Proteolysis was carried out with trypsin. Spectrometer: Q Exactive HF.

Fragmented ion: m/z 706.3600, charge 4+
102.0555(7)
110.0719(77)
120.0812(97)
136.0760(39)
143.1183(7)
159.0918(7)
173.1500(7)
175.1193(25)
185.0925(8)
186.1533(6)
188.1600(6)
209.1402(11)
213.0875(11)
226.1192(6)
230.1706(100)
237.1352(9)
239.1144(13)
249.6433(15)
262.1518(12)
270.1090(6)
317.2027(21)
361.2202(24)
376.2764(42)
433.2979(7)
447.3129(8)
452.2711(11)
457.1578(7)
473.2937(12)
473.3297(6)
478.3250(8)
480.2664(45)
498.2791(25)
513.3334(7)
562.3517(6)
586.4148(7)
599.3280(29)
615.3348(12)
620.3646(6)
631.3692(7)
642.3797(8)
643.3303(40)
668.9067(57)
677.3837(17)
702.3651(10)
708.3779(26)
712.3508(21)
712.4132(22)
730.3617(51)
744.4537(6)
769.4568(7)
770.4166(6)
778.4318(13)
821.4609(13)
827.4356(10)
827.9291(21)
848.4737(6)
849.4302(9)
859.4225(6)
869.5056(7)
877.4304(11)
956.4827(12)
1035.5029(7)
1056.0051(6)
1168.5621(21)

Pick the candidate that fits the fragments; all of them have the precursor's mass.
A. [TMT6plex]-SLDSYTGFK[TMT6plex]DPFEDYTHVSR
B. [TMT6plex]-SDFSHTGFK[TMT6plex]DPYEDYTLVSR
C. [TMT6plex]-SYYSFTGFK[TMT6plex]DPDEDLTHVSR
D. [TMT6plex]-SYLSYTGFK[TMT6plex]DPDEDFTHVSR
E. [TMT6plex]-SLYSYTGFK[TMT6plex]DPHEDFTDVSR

Final answer: C, [TMT6plex]-SYYSFTGFK[TMT6plex]DPDEDLTHVSR. Matched b and y ions stand at 8 for A, 4 for B, 19 for C, 8 for D and 4 for E.

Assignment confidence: 99%
Fragment matches: 102.0555: immonium E, 110.0719: immonium H, 120.0812: immonium F, 136.0760: immonium Y, 175.1193: y_1, 185.0925: internal DP-CO, 209.1402: internal HV-CO, 213.0875: internal DP, 230.1706: cleaved tag, 237.1352: internal HV, 239.1144: internal TH, 249.6433: y_4^2+, 262.1518: y_2, 317.2027: b_1, 361.2202: y_3, 452.2711: a_2, 457.1578: internal DPDE, 473.2937: internal K[TMT6plex]D, 480.2664: b_2, 498.2791: y_4, 562.3517: internal GFK[TMT6plex], 599.3280: y_5, 615.3348: a_3, 620.3646: internal FK[TMT6plex]D, 643.3303: b_3, 677.3837: internal GFK[TMT6plex]D, 702.3651: a_4, 712.3508: b_4-H2O, 712.4132: y_6, 730.3617: b_4, 770.4166: b_9^2+, 827.4356: y_7, 827.9291: b_10^2+, 849.4302: a_5, 859.4225: b_5-H2O, 877.4304: b_5, 956.4827: y_8, 1035.5029: b_7, 1056.0051: b_14^2+, 1168.5621: y_10